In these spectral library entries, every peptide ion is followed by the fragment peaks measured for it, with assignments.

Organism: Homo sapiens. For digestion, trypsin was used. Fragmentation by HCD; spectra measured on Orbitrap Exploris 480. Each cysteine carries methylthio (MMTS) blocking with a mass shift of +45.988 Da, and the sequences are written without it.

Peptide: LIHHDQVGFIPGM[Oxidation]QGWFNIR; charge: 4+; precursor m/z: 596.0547
-----
110.071 6% [immonium H]
120.081 9% [immonium F]
129.102 3%
136.075 9%
153.065 1%
155.081 3%
159.091 4% [immonium W]
175.119 2% [y1]
198.086 4%
199.180 11% [a2]
201.123 1%
212.103 1%
227.175 4% [b2]
238.082 2%
239.113 2%
255.109 3%
302.115 2% [internal-PGM[Oxidation]]
328.224 1%
352.197 1%
372.218 2%
398.220 2%
402.243 2% [y3]
437.287 2%
450.740 3% [b8^2]
465.283 3%
506.874 1%
508.856 1%
524.272 5% [b9^2]
524.875 33%
526.857 11%
541.912 2%
542.887 100%
544.866 11%
549.314 6% [y4]
560.898 33%
562.880 4%
578.912 2%
579.293 2%
580.811 2% [b10^2]
587.790 2%
588.285 2%
679.388 1%
684.316 1%
710.285 3%
727.311 4%
728.304 3%
735.397 4% [y5]
743.430 3%
744.394 2%
790.458 1%
792.417 6% [y6]
823.437 1%
826.459 2%
900.468 2% [b8]
903.440 1% [y7-NH3]
920.471 3% [y7]
937.491 2%
938.481 1%
948.399 2%
965.425 2%
994.512 1%
1047.537 4% [b9]
1061.486 1%
1160.606 3% [b10]
-----
Reliability: 85%
Close rivals: LIHHDQVGFIP[Oxidation]GMQGWFNIR (prob. 15%)

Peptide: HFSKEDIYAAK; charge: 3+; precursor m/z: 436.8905
-----
110.071 88% [immonium H]
112.087 5%
116.071 8%
120.080 26% [immonium F]
129.066 8%
129.102 100% [y1-H2O]
130.086 45% [y1-NH3]
136.075 71% [immonium Y]
143.081 14% [internal-AA]
147.112 55% [y1]
156.076 6%
157.133 9%
158.093 7%
159.091 7%
159.113 6%
161.093 8%
173.092 6%
173.128 22%
175.119 39%
185.165 23%
187.071 6%
197.128 7%
201.123 19% [y2-NH3]
207.112 17%
212.950 6%
213.160 8%
218.149 27% [y2]
223.107 22%
225.098 6%
235.112 8%
235.144 7%
243.108 7%
251.102 7%
257.141 12% [a2]
284.169 6%
285.134 24% [b2]
289.188 15% [y3]
306.151 12% [b5-H2O^2]
308.126 7%
311.135 9%
315.156 7% [b5^2]
319.199 11%
324.147 6%
349.114 6%
372.669 17% [b6^2]
380.692 7%
415.215 15%
428.232 7%
430.235 7%
442.277 15%
450.732 7%
452.249 30% [y4]
496.744 10%
611.368 8%
646.386 13%
656.409 7%
659.347 22%
672.368 14%
680.360 13% [y6]
744.337 6% [b6]
772.434 9%
809.403 6% [y7]
810.408 6% [y7 M+1]
815.371 7%
-----
Reliability: 99%

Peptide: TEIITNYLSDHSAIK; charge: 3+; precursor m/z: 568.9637
-----
110.071 6% [immonium H]
120.080 13%
129.066 4%
129.102 11% [y1-H2O]
130.086 10% [y1-NH3]
136.075 26% [immonium Y]
140.070 20%
143.118 3%
147.112 19% [y1]
158.080 3%
159.076 4% [internal-SA]
168.065 13%
170.044 4%
175.119 4%
185.091 12%
187.144 8% [internal-IT-CO]
197.128 4% [internal-IT-H2O]
199.180 31% [internal-II-CO]
203.102 100% [a2]
213.087 4% [b2-H2O]
215.139 13% [internal-IT]
216.097 22% [internal-TN]
227.175 13% [internal-II]
231.097 95% [b2]
237.124 4%
243.135 4% [internal-EI]
249.160 3%
250.118 7% [internal-NY-CO]
260.198 5% [y2]
278.114 3% [internal-NY]
311.172 5% [internal-ITN-H2O]
328.221 3% [internal-IIT]
329.182 4% [internal-ITN]
331.235 3% [y3]
344.181 16% [b3]
379.155 9%
418.266 8% [y4]
435.738 3% [y8^2]
447.222 3%
464.251 4%
492.247 6% [internal-ITNY]
498.192 5%
517.271 6% [y9^2]
555.325 12% [y5]
574.294 5% [y10^2]
593.263 3%
605.326 4%
611.273 9%
616.305 6% [y11-NH3^2]
624.814 19% [y11^2]
670.351 9% [y6]
681.355 8% [y12^2]
724.356 5%
737.903 4% [y13^2]
757.382 44% [y7]
852.453 3% [y8-H2O]
870.466 31% [y8]
880.452 3%
989.438 5%
1033.529 16% [y9]
1102.510 6%
1130.551 3% [y10-NH3]
1147.573 14% [y10]
1248.621 19% [y11]
-----
Reliability: 99%

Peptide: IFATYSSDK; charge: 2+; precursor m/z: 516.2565
-----
110.071 3%
120.080 72% [immonium F]
129.102 8% [y1-H2O]
130.086 3% [y1-NH3]
136.075 10% [immonium Y]
145.097 1% [internal-AT-CO]
147.112 7% [y1]
173.092 3% [internal-AT]
175.119 2%
187.144 2%
191.117 5% [internal-FA-CO]
219.113 4% [internal-FA]
223.155 1%
233.141 1%
233.164 87% [a2]
237.123 3% [internal-TY-CO]
244.130 2% [y2-H2O]
251.102 2% [internal-YS]
251.150 1%
261.159 31% [b2]
262.135 7%
265.118 2% [internal-TY]
302.150 2% [internal-FAT-H2O]
318.144 5% [internal-ATY-H2O]
320.161 2% [internal-FAT]
329.143 1%
331.159 2% [y3-H2O]
332.197 3% [b3]
336.156 1% [internal-ATY]
349.171 14% [y3]
352.149 1% [internal-TYS]
383.157 1%
405.175 1%
418.191 3% [y4-H2O]
423.190 2% [internal-ATYS]
435.151 1%
436.203 23% [y4]
450.707 3% [y8-H2O^2]
453.160 4% [internal-YSSD]
465.214 1%
474.198 1%
492.209 1%
554.208 2%
581.255 1% [y5-H2O]
582.251 4%
599.266 19% [y5]
607.233 2%
625.241 2%
682.300 2% [y6-H2O]
700.314 31% [y6]
735.322 2%
746.398 1%
753.339 12% [y7-H2O]
771.222 2%
771.350 100% [y7]
900.408 6% [y8-H2O]
918.419 50% [y8]
-----
Reliability: 99%

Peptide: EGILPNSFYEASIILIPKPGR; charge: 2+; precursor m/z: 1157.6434
-----
110.071 53%
120.081 16% [immonium F]
175.118 13% [y1]
187.071 23% [b2]
212.102 29%
300.155 40% [b3]
301.115 10%
329.191 22% [y3]
359.171 10%
409.220 12%
437.215 13%
551.257 33%
554.340 100% [y5]
664.342 23%
667.425 22% [y6]
714.431 12%
758.411 18%
779.367 36%
779.951 26%
780.360 10%
780.518 18% [y7]
836.494 10%
836.998 18%
845.449 11%
850.442 12%
878.435 54%
893.595 22% [y8]
932.476 34%
951.026 15%
951.526 20% [y17^2]
952.029 33% [y17^2 M+1]
978.692 15%
980.699 14%
991.519 21%
992.503 11%
996.706 15%
1008.548 27%
1009.036 25%
1045.558 37%
1090.703 10%
1093.723 12% [y10]
1094.734 13% [y10 M+1]
1102.566 10%
1104.566 32%
1106.538 29%
1115.585 11%
1120.556 12%
1121.577 11%
1122.571 40%
1124.564 17%
1140.595 20%
1164.755 10% [y11]
1165.753 14% [y11 M+1]
1201.678 23%
1202.712 13%
1258.689 13%
1293.779 15% [y12]
1294.792 16% [y12 M+1]
1456.840 14% [y13]
1457.853 23% [y13 M+1]
1604.929 10%
1691.954 10%
1902.037 11% [y17]
1903.044 34%
-----
Reliability: 99%